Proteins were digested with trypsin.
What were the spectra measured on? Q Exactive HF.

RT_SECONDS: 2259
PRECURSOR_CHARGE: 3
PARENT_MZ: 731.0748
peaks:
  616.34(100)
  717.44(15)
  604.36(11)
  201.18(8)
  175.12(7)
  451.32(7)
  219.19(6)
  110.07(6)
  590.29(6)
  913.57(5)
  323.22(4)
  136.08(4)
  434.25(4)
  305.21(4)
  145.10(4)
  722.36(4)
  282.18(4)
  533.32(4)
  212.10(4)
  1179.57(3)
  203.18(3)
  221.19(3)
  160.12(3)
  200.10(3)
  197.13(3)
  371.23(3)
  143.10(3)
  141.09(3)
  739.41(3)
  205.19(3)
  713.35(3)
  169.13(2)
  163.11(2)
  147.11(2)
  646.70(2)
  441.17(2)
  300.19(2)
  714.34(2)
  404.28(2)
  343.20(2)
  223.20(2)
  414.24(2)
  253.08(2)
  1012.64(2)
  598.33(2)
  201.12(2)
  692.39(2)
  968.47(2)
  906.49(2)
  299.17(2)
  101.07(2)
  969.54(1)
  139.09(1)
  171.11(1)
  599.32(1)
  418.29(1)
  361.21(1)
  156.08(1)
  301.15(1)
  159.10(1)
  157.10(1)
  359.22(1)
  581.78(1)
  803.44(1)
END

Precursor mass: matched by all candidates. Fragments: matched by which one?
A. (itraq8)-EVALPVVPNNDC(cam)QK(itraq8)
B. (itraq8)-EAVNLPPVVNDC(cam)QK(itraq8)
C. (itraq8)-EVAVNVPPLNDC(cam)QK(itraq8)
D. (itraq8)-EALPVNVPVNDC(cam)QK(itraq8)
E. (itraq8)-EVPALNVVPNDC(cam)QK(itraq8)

(A)
Matched b and y ion counts: 11 for A, 5 for B, 6 for C, 4 for D and 5 for E.

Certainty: confident, 99%
Fragment assignments: {"immonium Q": 101.07, "internal ALP": 282.18, "cleaved tag": 305.21, "b1": 434.25, "internal PNND": 441.17, "y1": 451.32, "b2": 533.32, "y7-NH3++": 581.78, "y7++": 590.29, "b3": 604.36, "b4": 717.44, "y3": 739.41, "b6": 913.57, "y5": 968.47, "b7": 1012.64, "y7": 1179.57}